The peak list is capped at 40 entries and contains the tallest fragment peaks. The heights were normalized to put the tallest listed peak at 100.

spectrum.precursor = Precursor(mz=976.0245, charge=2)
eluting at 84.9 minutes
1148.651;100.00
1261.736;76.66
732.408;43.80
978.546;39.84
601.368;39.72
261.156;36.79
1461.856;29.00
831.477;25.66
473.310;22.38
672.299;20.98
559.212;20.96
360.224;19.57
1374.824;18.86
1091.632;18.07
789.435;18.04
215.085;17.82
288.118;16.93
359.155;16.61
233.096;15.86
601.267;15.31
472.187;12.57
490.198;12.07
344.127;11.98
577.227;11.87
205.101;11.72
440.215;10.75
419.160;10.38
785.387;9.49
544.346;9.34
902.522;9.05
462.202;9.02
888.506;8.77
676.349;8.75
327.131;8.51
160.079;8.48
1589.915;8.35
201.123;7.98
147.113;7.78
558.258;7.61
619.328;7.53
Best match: MTEGASILGLFVMGALVNK, very strong, 99%
Molecular formula: C87H147N21O25S2; Theoretical neutral mass: 1950.0318 Da; Error: +1.3 ppm; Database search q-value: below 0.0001; Protein: PTS mannose transporter subunit IID (manZ, A0A6L9JXA6); Position in protein: 195-213; Order not shown by the fragments: M1-T2
Explained peaks: y1 147.113, y2 261.156, y3 360.224, y4 473.310, y5 544.346, y6 601.368, y7 732.408, y8 831.477, y9 978.546, y10 1091.632, y11 1148.651, y12 1261.736, y13 1374.824, y14 1461.856, y16 1589.915, b2 233.096, b4 419.160, b5 490.198, b6 577.227, b2-H2O 215.085, b3-H2O 344.127, b5-H2O 472.187, b7-H2O 672.299, b8-H2O 785.387, a2 205.101, a5 462.202, internal SI 201.123, internal TEG 288.118, internal TEGA 359.155

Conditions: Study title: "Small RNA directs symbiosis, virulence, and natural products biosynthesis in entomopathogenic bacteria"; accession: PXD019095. The material is from Photorhabdus laumondii. Proteins were proteolysed with trypsin. MS instrument: Q Exactive.